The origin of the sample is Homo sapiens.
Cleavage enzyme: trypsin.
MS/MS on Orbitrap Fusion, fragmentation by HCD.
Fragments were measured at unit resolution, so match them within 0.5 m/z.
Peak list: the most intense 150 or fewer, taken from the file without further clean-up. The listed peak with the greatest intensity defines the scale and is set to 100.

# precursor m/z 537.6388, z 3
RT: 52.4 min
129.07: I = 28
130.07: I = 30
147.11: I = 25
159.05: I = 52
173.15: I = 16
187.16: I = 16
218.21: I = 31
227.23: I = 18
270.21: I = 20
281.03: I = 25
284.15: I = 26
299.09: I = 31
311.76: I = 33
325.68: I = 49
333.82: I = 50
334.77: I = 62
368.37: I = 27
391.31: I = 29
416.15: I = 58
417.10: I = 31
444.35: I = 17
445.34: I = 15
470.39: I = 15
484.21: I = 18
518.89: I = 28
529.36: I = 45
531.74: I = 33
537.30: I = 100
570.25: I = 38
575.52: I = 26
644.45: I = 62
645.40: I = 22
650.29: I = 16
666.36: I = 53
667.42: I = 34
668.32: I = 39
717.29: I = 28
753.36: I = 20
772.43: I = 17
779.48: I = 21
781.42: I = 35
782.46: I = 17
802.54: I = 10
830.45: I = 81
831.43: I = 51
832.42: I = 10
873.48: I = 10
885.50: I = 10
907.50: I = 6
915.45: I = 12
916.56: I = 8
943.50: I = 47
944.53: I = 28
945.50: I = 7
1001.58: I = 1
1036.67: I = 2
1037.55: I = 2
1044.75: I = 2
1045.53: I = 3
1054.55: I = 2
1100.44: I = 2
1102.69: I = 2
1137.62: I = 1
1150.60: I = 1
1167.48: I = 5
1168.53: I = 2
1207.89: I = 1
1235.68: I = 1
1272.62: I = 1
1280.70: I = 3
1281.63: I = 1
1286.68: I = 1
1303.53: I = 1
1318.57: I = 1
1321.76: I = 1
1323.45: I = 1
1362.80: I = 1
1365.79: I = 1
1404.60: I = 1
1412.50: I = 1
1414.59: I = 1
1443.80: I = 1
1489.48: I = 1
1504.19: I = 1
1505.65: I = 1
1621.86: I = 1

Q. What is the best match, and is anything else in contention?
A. SREHGTLWSLIIAK, very high

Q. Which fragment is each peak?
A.
ion	m/z
y1-H2O+	129.07
y1-NH3+	130.07
y1+	147.11
imm(W)	159.05
b3++	187.16
y2+	218.21
b5++	284.15
b6++	334.77
b7++	391.31
y7++	416.15
y4+	444.35
b8++	484.21
b9-H2O++	518.89
prec-H2O+++	531.74
b10-H2O++	575.52
y6+	644.45
y6+ isotope	645.40
b6-H2O+	650.29
b6+	668.32
y13-H2O++ or a7+	753.36
b7+	781.42
b7+ isotope	782.46
y7+	830.45
y7+ isotope	831.43
y8+	943.50
y8+ isotope	944.53
y9+	1044.75
b9+	1054.55
b10+	1167.48
b10+ isotope	1168.53
b11+	1280.70
b11+ isotope	1281.63

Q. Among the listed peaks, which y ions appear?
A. y1, y2, y4, y6, y7, y8 and y9.